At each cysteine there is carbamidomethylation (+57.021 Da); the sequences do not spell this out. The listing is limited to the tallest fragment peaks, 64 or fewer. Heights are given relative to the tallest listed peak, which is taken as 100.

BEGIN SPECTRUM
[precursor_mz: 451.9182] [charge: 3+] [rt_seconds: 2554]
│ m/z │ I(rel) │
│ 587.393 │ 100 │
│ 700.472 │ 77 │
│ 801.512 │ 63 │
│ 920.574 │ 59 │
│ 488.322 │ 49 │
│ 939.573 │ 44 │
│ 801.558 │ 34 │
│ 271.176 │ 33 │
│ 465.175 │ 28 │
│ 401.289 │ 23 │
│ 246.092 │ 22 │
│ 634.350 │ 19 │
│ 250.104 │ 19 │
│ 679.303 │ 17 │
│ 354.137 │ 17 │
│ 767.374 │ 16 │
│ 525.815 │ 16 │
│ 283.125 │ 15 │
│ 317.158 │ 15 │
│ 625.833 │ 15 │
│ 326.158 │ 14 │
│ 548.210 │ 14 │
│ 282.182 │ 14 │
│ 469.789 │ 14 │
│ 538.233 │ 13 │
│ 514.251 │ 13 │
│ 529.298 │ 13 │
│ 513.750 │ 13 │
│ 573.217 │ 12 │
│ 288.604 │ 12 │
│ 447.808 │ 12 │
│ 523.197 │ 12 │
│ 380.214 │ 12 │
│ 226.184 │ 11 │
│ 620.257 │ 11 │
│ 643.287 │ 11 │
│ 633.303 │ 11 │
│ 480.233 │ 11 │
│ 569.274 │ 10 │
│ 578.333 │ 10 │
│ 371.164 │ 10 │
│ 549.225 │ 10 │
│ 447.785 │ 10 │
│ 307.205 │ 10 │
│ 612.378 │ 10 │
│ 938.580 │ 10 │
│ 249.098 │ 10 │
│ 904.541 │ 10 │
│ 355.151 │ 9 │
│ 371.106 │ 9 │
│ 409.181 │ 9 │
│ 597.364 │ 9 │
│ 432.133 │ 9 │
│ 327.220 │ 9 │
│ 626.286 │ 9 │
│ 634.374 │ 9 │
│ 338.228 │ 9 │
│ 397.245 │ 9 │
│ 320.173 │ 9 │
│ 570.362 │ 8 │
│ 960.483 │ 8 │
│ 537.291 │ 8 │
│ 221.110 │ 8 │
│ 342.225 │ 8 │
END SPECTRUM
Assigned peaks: [(587.393, "y5"), (700.472, "y6"), (801.512, "y7"), (920.574, "y8-H2O"), (488.322, "y4"), (271.176, "y2-NH3"), (401.289, "y3"), (767.374, "b7"), (469.789, "y8++"), (938.580, "y8"), (570.362, "y5-NH3"), (342.225, "y6-NH3++")]
Best match: AQSEHTLVSLLR 60% / AQSEHTIVSLLR 40%
These differ only by I and L, which have the same mass.
Neutral mass: 1352.733 Da

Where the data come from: Experimental condition: extract: PBS wash with protease inhibitors. The protease here was trypsin. Instrument: timsTOF Pro.